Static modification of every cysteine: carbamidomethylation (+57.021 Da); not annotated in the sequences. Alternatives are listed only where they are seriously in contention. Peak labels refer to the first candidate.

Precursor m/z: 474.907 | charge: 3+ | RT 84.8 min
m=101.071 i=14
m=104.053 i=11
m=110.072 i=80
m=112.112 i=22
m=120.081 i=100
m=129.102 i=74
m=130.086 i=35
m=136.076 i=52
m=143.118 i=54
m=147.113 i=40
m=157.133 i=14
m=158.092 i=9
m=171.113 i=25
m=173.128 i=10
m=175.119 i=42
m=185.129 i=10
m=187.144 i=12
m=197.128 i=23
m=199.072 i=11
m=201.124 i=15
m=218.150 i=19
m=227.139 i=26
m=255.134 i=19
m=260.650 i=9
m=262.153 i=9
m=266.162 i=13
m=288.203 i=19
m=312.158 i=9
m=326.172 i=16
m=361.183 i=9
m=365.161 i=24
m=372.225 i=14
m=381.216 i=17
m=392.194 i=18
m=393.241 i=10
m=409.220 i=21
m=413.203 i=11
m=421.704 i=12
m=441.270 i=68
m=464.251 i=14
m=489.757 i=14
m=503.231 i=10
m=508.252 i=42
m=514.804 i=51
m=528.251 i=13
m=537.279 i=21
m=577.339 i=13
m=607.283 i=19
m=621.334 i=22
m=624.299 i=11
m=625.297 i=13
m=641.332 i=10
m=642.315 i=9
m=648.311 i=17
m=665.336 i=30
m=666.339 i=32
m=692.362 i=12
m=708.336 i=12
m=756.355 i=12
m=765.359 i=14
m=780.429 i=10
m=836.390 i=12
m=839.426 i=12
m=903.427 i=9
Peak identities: 147.113 y1; 218.150 y2; 381.216 y3; 528.251 y4; 641.332 y5; 756.355 y6; 903.427 y7; 642.315 y10²⁺; 255.134 b2; 392.194 b3; 260.650 b4²⁺; 129.102 y1-H2O; 130.086 y1-NH3; 201.124 y2-NH3; 464.251 y4-CH4SO; 577.339 y5-CH4SO; 624.299 y5-NH3; 692.362 y6-CH4SO; 839.426 y7-CH4SO; 765.359 b6-NH3; 112.112 a1; 227.139 a2; 104.053 M immonium; 110.072 H immonium; 120.081 F immonium; 136.076 Y immonium
Top hit: (+26)-LDHKFDLM(ox)YAK
Certainty: 0.85
Other possibilities: none of these [0.15]
Calculated monoisotopic mass: 1421.7013 Da
Matched intensity: 47%
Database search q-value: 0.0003
Measured neutral mass: 1421.699 Da
Residues the ladder does not order: none

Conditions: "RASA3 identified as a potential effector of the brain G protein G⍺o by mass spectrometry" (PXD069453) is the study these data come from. The sample under study is from Mus musculus. Sample details: material: whole brain lysate immunoprecipitate; treatment: control IgG IP; extract: gel plug in-gel tryptic digest. Proteolysis was carried out with trypsin. Instrument | Q Exactive Plus.